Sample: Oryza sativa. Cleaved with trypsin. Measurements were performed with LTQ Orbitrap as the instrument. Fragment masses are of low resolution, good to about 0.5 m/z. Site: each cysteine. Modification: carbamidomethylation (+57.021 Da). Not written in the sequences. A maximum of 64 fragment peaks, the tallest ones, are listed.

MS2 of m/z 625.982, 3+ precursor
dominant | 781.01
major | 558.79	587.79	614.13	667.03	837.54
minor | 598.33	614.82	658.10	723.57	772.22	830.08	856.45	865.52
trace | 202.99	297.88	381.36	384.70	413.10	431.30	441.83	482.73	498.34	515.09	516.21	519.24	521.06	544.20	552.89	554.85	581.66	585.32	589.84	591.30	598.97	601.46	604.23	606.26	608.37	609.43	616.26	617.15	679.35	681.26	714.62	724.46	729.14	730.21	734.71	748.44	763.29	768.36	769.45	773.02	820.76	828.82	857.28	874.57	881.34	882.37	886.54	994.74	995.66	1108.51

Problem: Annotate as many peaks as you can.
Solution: y7 = 882.37, y10++ +SLL = 598.33, y12++ +LH = 723.57, y13++ +D = 781.01, y14++ +I = 837.54, y14+++ = 558.79, y15+++ +S = 587.79, b2 +DS = 202.99, b6 = 681.26, b8 +SL = 881.34, b13++ = 748.44, b14++ +Y = 830.08, b15++ +A = 865.52, b4-H2O = 413.10, b15-H2O++ = 856.45, y11++ or b12++ = 667.03, y13-H2O++ or y13-NH3++ = 772.22, y14-NH3++ or y14-H2O++ = 828.82

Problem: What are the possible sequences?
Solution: DSIDLHSLLNHSYYAK
Confidence: high, 99%